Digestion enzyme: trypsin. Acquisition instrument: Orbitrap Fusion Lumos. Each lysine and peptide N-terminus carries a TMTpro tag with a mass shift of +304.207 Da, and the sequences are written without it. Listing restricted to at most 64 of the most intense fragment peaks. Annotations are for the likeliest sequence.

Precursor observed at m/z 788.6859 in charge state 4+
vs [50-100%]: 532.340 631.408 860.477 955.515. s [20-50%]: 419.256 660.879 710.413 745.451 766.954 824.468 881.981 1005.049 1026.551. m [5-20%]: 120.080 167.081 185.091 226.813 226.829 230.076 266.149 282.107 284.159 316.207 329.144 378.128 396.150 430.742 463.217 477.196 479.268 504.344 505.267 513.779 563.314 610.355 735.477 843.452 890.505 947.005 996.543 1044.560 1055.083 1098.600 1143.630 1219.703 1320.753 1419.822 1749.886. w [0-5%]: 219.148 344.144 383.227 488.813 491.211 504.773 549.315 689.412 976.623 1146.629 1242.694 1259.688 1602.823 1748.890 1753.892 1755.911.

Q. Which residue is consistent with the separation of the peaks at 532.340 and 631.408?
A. The two peaks differ by 99.068; this matches valine (V), residue mass 99.068.

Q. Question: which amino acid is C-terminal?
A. R = arginine.

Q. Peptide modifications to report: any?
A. No, none.

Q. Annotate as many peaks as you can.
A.
  735.477 y3 +QKR
  976.623 y5 +QI
  488.813 y5++
  1219.703 y7 +NE
  610.355 y7++
  1320.753 y8 +T
  660.879 y8++
  1419.822 y9 +V
  710.413 y9++
  766.954 y10++ +I
  824.468 y11++ +D
  881.981 y12++ +D
  955.515 y13++ +F
  1005.049 y14++ +V
  1146.629 y17++ +PSV
  419.256 b1 +N
  532.340 b2 +I
  631.408 b3 +V
  745.451 b4 +N
  860.477 b5 +D
  1044.560 b7 +PS
  1143.630 b8 +V
  1242.694 b9 +V
  947.005 y13-NH3++
  996.543 y14-NH3++
  843.452 b5-NH3
  1026.551 b7-H2O
  504.344 a2
  167.081 internal-PS-H2O
  185.091 internal-PS
  230.076 internal-ND
  266.149 internal-PSV-H2O
  284.159 internal-PSV
  329.144 internal-VND
  344.144 internal-DDI
  378.128 internal-FDD
  383.227 internal-PSVV
  477.196 internal-VFDD
  491.211 internal-FDDI
  120.080 imm. F

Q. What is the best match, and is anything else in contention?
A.
* NIVNDPSVVFDDIVTNEQIQKR, confident

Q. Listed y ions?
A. y3, y5, y7, y8, y9, y10, y11, y12, y13, y14 and y17.